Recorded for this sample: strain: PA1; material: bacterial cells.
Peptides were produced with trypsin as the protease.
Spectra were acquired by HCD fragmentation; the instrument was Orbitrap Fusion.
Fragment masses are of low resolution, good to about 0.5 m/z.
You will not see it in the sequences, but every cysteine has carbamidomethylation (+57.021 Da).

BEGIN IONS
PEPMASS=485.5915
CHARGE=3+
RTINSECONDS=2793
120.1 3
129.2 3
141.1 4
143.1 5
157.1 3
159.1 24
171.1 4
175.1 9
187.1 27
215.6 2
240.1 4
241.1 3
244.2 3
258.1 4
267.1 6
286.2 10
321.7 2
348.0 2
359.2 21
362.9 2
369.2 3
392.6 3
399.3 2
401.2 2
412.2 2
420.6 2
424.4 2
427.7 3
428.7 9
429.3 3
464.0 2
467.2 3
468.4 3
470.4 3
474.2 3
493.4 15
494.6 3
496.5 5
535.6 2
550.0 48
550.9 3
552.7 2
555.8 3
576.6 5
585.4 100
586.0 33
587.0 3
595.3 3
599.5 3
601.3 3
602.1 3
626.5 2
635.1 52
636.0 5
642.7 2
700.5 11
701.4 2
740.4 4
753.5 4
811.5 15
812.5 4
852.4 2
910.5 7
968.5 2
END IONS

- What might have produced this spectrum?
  {"DAVALERPEDLAR": "99%"}

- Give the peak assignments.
  y1-H2O 157.1
a2 159.1
y1 175.1
b2 187.1
a3 258.1
b3 286.2
y3 359.2
y7++ 428.7
b5 470.4
y4 474.2
y8++ 493.4
y9++ 550.0
y10++ 585.4
y11++ 635.1
y6 700.5
y6 13C 701.4
b8 852.4
y8-NH3 968.5

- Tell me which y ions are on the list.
  y1, y3, y4, y6, y7, y8, y9, y10 and y11.